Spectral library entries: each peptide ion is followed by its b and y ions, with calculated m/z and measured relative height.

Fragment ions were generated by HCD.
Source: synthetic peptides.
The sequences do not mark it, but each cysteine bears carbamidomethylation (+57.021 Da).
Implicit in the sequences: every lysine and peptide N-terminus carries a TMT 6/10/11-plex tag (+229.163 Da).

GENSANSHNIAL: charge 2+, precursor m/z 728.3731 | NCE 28
416.234 1 b2
513.744 17 b8++
567.325 2 y5
570.765 100 b9++
627.307 77 b10++
662.826 54 b11++
688.346 2 b5
802.389 4 b6
889.421 6 b7
1026.480 3 b8

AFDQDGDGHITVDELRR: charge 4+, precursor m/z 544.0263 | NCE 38
175.119 58 y1
222.656 30 y3++
287.177 40 y4++
301.207 42 b1
331.220 3 y2
344.690 4 y5++
380.216 18 y9+++
394.225 8 y6++
399.223 12 y10+++
437.565 3 y11+++
444.304 5 y3
444.749 45 y7++
448.276 50 b2
456.572 9 y12+++
494.915 5 y13+++
563.303 100 b3
569.820 14 y9++
573.347 22 y4
586.762 6 b9++
598.331 47 y10++
655.844 7 y11++
684.355 39 y12++
688.374 7 y5
691.361 19 b4
741.868 21 y13++
787.442 6 y6
806.388 16 b5
888.490 9 y7
978.437 9 b7
1035.458 12 b8

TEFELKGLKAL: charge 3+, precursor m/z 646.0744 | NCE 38
331.218 67 b1
460.260 67 b2
544.384 33 y6++
560.397 33 y3
600.926 100 y7++
603.860 67 b6++
632.371 33 b7++
730.502 67 y5
736.371 67 b4
738.981 67 y9++
803.503 33 y10++

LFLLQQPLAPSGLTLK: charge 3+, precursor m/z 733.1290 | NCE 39
343.254 15 b1
376.276 53 y1
472.803 13 y7++
489.360 33 y2
490.323 31 b2
508.321 3 y8++
590.407 46 y3
603.407 93 b3
613.390 2 y10++
703.492 8 y4
716.491 74 b4
760.513 19 y5
844.549 46 b5
847.545 18 y6
944.598 100 y7
972.608 62 b6
1015.635 14 y8
1182.745 6 b8
1225.772 7 y10
1253.782 5 b9

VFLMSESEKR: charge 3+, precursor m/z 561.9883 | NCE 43
175.119 86 y1
266.692 69 y2++
329.239 79 b1
331.213 70 y3++
374.729 39 y4++
439.251 3 y5++
476.307 100 b2
482.767 7 y6++
532.377 13 y2
548.287 10 y7++
589.391 81 b3
604.829 9 y8++
678.363 34 y9++
720.432 26 b4
748.451 8 y4
807.464 12 b5
877.494 4 y5
936.506 6 b6
964.526 14 y6
1023.538 3 b7
1095.567 12 y7
1208.651 7 y8
1355.719 6 y9

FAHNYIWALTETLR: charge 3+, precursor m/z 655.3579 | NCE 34
175.119 7 y1
293.171 24 b3++
350.192 100 b4++
377.239 2 b1
389.251 4 y3
431.724 57 b5++
448.276 11 b2
488.266 11 b6++
518.293 4 y4
581.306 3 b7++
585.335 14 b3
616.824 7 b8++
619.341 14 y5
699.378 8 b4
732.425 17 y6
803.462 24 y7
862.441 6 b5
975.525 3 b6
989.541 38 y8
1102.625 8 y9
1265.689 2 y10

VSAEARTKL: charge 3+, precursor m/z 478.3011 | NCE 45
132.102 6 y1
329.239 59 b1
373.758 3 y4++
409.276 74 y5++
416.271 91 b2
422.248 11 b6++
487.308 100 b3
489.360 47 y2
509.316 4 y7++
552.832 15 y8++
590.407 58 y3
616.350 100 b4
687.387 20 b5
944.536 3 b7
1104.657 14 y8